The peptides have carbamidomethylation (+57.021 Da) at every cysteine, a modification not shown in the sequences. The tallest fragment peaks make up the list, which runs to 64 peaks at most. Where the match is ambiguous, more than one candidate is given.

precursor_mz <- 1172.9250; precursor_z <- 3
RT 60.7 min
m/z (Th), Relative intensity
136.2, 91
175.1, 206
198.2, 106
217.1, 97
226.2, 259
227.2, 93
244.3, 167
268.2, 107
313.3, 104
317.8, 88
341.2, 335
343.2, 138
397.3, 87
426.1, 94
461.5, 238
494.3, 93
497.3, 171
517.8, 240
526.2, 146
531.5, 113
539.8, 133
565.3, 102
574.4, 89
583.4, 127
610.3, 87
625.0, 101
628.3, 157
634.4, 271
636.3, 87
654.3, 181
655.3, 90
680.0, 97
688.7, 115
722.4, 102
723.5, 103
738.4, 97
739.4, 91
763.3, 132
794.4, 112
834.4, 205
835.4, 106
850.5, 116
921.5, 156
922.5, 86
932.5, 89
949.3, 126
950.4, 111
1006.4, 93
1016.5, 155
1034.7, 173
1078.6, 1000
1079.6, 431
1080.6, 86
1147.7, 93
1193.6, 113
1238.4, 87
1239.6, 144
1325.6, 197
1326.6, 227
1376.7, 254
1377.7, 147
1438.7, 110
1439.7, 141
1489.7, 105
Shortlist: {"KPGYHAPVALLNDIPQSTEQYDPFAEHRPPK selected as M+1": "90%"}
PTMs: none
Molecular formula: C160H239N43O47
Calculated mass: 3514.7634 Da
Protein: Splicing factor 3B subunit 1 (SF3B1, O75533)
Species: Homo sapiens
Order not shown by the fragments: K1-P2, G3-H5, P7-V8, N12-D13, P15-Y21, P23-F24, P30-K31
Ions assigned: 244.3: y2, 341.2: y3, 497.3: y4, 634.4: y5, 317.8: y5++, 763.3: y6, 834.4: y7, 1078.6: y9, 539.8: y9++, 1193.6: y10, 226.2: b2, 583.4: b5, 654.3: b6, 850.5: b8, 921.5: b9, 461.5: b9++, 1034.7: b10, 517.8: b10++, 1147.7: b11, 574.4: b11++, 1376.7: b13, 1489.7: b14, 565.3: b5-H2O, 636.3: b6-H2O, 198.2: a2, 136.2: imm Y, 655.3: b6 13C, 835.4: y7 13C, 922.5: b9 13C, 1079.6: y9 13C, 1377.7: b13 13C

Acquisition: The biological source of the sample is Homo sapiens. Proteomic profiling of nine commonly used hepatocellular carcinoma cell lines, with each cell line's digest fractionated by high-pH reversed-phase chromatography into six fractions and analysed by data-dependent LC-MS/MS. The aim is a proteome overview of the cell lines and a spectral library for DIA quantification. The runs here are the six fractions of one replicate of the HCCLM3 cell line. The sample: run type: fraction series; strain: HCCLM3; material: cultured cells; health: hepatocellular carcinoma; medium: DMEM with 10% fetal bovine serum; extract: whole-cell lysate tryptic peptides, high-pH reversed-phase fractionated; fraction: 5. The digest was prepared with trypsin. Mass spectrometer Q Exactive HF, fragmentation HCD. Expect fragment mass errors of up to 0.5 m/z.